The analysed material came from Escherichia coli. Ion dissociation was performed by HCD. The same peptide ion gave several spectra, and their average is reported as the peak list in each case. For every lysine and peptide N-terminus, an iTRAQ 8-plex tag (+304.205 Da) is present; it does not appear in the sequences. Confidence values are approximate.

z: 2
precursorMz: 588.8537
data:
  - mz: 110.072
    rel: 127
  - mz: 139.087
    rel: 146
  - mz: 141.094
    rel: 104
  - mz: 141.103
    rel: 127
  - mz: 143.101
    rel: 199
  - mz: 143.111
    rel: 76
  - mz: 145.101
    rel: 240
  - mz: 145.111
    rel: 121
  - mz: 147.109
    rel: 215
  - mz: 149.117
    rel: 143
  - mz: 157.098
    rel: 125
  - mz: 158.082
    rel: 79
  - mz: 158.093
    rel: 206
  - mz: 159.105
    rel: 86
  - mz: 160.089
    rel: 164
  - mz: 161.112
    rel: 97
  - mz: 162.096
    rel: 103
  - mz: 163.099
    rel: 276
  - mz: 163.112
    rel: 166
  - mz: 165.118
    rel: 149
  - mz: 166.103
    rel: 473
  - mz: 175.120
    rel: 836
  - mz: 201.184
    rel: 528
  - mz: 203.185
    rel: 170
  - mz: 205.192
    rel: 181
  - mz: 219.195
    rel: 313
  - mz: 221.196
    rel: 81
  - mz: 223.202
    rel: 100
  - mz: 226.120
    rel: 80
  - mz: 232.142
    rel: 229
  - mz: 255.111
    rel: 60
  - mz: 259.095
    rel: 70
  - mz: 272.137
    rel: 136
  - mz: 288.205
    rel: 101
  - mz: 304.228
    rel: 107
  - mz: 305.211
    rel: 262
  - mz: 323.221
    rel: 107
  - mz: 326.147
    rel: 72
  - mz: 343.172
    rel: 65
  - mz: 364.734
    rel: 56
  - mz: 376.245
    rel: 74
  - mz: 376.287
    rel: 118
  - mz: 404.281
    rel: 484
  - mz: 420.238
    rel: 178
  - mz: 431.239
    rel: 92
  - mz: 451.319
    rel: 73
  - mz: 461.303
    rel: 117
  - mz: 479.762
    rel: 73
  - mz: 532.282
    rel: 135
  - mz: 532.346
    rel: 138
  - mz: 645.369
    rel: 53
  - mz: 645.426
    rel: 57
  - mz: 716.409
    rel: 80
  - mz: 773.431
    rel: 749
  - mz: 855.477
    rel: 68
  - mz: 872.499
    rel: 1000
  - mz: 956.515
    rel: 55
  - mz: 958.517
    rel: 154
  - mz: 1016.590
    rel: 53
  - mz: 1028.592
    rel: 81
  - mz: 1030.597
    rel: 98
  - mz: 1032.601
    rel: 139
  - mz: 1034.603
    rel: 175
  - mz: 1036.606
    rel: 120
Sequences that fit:
1. VGAITAANR: confident, 99%
Theoretical neutral mass: 1175.6929 Da; Cleavages seen: 6 of 8; Protein: N-ethylmaleimide reductase (nemA, P77258); Protein positions: 12-20; Species: Escherichia coli; Order taken from the database: A6-N8
Fragment ions: [(175.120, "y1+"), (773.431, "y8+"), (404.281, "b1+"), (305.211, "cleaved tag"), (158.093, "y1-NH3+"), (532.346, "b3+"), (272.137, "y2-NH3+"), (532.282, "y5+"), (376.287, "a1+"), (461.303, "b2+"), (431.239, "y4+"), (716.409, "y7+"), (343.172, "y3-NH3+"), (645.426, "b4+"), (645.369, "y6+")]